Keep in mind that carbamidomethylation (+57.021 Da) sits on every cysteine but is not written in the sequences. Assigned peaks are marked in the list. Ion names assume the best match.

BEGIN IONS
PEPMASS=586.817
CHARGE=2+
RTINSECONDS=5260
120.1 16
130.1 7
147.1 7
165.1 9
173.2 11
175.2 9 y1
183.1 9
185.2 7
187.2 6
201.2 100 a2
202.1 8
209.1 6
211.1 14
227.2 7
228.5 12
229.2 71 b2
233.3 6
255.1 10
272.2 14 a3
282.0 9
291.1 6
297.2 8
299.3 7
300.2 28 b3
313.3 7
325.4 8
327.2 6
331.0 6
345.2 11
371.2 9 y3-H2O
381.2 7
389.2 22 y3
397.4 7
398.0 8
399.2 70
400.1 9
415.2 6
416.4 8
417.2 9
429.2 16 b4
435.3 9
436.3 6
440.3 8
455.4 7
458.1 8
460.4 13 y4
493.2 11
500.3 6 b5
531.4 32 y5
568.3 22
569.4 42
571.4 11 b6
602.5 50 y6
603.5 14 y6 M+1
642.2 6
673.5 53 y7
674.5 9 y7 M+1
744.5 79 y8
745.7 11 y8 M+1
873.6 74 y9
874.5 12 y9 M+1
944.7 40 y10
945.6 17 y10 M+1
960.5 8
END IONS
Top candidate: DLAEAAAAALTR - 0.99
PTMs: none; Elemental formula: C49H85N15O18; Explained intensity: 60%

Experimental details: The protease here was trypsin. The spectra were recorded with HCD fragmentation. Expect fragment mass errors of up to 0.5 m/z.